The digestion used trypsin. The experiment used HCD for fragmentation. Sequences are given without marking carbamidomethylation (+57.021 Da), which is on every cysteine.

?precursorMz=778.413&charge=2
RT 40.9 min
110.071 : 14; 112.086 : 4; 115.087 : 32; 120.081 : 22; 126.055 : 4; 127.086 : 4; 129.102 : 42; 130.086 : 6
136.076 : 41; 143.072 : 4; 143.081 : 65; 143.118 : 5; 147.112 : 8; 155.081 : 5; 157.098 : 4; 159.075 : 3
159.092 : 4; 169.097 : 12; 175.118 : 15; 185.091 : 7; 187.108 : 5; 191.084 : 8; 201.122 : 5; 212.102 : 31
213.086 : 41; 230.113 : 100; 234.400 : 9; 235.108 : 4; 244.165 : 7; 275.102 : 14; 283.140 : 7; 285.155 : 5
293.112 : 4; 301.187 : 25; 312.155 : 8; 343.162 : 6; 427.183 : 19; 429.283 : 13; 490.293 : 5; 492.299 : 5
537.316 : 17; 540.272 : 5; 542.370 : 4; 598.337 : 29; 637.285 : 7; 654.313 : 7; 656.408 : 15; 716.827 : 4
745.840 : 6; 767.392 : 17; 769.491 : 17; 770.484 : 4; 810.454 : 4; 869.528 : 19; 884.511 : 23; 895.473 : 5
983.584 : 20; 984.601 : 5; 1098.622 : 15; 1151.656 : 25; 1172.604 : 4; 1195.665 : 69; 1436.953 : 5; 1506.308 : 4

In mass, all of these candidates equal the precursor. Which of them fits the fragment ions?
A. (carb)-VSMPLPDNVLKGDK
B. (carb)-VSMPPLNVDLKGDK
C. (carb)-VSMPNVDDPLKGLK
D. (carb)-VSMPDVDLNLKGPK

Answer: D

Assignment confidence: 99%
Interpreted peaks: 230.113 [b2], 1195.665 [y11], 143.081 [b1], 129.102 [y1-H2O], 213.086 [int(PD)], 115.087 [a1], 212.102 [b2-H2O], 598.337 [y11++], 301.187 [y3], 884.511 [y8], 983.584 [y9], 427.183 [int(PDVD)], 769.491 [y7], 656.408 [y6], 1098.622 [y10], 429.283 [y4], 312.155 [int(PDV)], 147.112 [y1], 654.313 [int(PDVDLN)], 244.165 [y2], 185.091 [int(PD-CO)], 343.162 [int(DLN)], 130.086 [y1-NH3], 155.081 [int(GP)], 492.299 [y9++], 542.370 [y5], 127.086 [int(GP-CO)]